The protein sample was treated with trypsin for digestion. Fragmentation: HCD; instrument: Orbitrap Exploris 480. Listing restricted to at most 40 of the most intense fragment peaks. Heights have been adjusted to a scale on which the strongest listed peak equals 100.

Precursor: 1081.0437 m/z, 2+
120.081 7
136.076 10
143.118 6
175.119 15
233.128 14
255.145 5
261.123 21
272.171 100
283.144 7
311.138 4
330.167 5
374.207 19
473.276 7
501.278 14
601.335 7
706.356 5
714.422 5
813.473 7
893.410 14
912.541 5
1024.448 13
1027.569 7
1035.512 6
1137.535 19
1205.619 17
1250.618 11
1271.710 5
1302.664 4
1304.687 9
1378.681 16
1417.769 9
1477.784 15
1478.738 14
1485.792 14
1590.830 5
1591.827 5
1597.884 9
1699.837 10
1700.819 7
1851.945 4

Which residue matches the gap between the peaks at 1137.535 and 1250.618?
The two peaks differ by 113.083; this matches leucine or isoleucine (L/I), residue mass 113.084.

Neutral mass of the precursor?
Multiplying (m/z − 1.00728) by 2 gives a neutral mass of 2160.073 Da.

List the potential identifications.
YFPYLVQILMGGYDTQPR [99%]

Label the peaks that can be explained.
m/z 272.171: y2
m/z 261.123: int(PY)
m/z 1137.535: y10
m/z 374.207: int(PYL)
m/z 1378.681: y12
m/z 175.119: y1
m/z 893.410: y8
m/z 233.128: int(PY-CO)
m/z 501.278: y4
m/z 1024.448: y9
m/z 1250.618: y11
m/z 136.076: imm(Y)
m/z 283.144: a2
m/z 601.335: int(PYLVQ)
m/z 120.081: imm(F)
m/z 473.276: int(PYLV)
m/z 1591.827: y14 M+1
m/z 255.145: y2-NH3
m/z 714.422: int(PYLVQI)
m/z 1590.830: y14
m/z 311.138: b2
Probable second peptide in the scan: QESADTILVGITDIAQTMAGK, charge 2, m/z 1081.55; its peaks: y7 706.356, y10 1035.512, y12 1205.619, y13 1304.687, y14 1417.769